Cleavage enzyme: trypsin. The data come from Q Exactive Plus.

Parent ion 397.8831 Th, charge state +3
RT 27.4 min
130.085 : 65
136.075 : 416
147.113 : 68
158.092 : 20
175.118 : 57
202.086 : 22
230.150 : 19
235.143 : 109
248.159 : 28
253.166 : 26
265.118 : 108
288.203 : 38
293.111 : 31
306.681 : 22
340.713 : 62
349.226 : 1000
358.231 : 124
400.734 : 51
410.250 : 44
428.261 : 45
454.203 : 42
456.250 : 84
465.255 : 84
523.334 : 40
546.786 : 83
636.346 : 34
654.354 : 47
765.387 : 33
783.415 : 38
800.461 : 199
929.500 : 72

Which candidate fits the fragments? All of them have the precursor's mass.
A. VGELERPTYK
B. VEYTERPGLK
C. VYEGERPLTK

C, which is VYEGERPLTK.

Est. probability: 99%
Annotated peaks: 130.085 y1-NH3; 136.075 immonium Y; 147.113 y1; 230.150 y2-H2O; 235.143 a2; 248.159 y2; 265.118 int. YE-CO; 293.111 int. YE; 400.734 y7++; 456.250 y8-H2O++; 465.255 y8++; 546.786 y9++; 800.461 y7; 929.500 y8